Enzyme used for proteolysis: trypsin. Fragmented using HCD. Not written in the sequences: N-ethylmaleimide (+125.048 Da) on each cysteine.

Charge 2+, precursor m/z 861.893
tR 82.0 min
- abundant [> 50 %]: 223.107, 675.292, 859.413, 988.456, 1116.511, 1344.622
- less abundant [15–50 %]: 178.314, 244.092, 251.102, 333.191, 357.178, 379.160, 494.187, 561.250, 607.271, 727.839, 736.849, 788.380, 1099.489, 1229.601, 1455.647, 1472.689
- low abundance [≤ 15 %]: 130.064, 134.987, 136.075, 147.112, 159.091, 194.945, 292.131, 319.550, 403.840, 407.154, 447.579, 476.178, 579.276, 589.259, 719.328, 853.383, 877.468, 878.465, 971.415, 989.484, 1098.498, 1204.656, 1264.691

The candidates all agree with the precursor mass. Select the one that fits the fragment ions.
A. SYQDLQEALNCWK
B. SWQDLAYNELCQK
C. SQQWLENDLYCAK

Choose A, SYQDLQEALNCWK. Ion types: b and y; matched: 16 for A, 2 for B and 1 for C.

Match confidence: 0.99
Assigned peaks:
  136.08 immonium Y
  147.11 y1
  159.09 immonium W
  223.11 a2
  244.09 internal QD
  251.10 b2
  292.13 internal YQ
  333.19 y2
  357.18 internal QDL
  379.16 b3
  407.15 internal YQD
  476.18 b4-H2O
  494.19 b4
  561.25 y3
  579.28 a5
  589.26 b5-H2O
  607.27 b5
  675.29 y4
  727.84 y11-H2O 2+
  736.85 y11 2+
  788.38 y5
  853.38 prec-NH3 2+
  859.41 y6
  971.42 y7-NH3
  988.46 y7
  1098.50 y8-H2O
  1099.49 y8-NH3
  1116.51 y8
  1229.60 y9
  1344.62 y10
  1455.65 y11-NH3
  1472.69 y11